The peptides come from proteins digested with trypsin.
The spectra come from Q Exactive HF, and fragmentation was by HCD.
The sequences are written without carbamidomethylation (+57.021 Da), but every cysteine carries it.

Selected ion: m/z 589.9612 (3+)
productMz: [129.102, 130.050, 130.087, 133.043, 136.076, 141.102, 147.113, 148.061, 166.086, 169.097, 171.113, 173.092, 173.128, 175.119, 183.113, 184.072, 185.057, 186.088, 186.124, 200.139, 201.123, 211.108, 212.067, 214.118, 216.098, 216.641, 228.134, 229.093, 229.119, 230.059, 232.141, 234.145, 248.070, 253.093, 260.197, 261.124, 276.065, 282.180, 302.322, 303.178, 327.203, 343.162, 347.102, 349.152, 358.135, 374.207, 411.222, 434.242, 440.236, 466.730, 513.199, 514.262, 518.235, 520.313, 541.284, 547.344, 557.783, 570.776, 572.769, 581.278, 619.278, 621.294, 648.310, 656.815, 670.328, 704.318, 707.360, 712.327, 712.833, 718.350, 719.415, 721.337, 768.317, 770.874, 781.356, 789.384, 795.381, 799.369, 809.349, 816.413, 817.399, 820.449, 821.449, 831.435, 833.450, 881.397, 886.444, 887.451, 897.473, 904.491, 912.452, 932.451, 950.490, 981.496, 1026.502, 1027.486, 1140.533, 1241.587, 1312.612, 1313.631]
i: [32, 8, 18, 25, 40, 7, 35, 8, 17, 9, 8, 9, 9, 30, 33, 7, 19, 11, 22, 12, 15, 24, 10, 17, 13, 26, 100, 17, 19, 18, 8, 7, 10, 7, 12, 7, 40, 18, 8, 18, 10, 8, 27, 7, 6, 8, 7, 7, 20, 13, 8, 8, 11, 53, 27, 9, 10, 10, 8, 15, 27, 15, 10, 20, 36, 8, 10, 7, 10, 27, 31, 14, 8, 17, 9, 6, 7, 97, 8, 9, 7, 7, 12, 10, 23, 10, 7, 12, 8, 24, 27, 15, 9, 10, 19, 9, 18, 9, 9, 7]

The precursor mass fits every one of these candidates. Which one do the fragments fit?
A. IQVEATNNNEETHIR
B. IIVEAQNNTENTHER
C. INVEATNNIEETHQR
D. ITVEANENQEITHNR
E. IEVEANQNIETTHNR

C. Compare the matched b and y ions: 1 for A, 1 for B, 18 for C, 4 for D and 3 for E.

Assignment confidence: very strong
Fragment assignments: 175.119 y1; 303.178 y2; 440.236 y3; 541.284 y4; 670.328 y5; 799.369 y6; 912.452 y7; 1026.502 y8; 1140.533 y9; 570.776 y9 2+; 1241.587 y10; 621.294 y10 2+; 1312.612 y11; 656.815 y11 2+; 721.337 y12 2+; 770.874 y13 2+; 228.134 b2; 327.203 b3; 781.356 y6-H2O; 712.327 y12-H2O 2+; 211.108 b2-NH3; 200.139 a2; 343.162 internal NVE; 712.833 y12-H2O 2+ isotope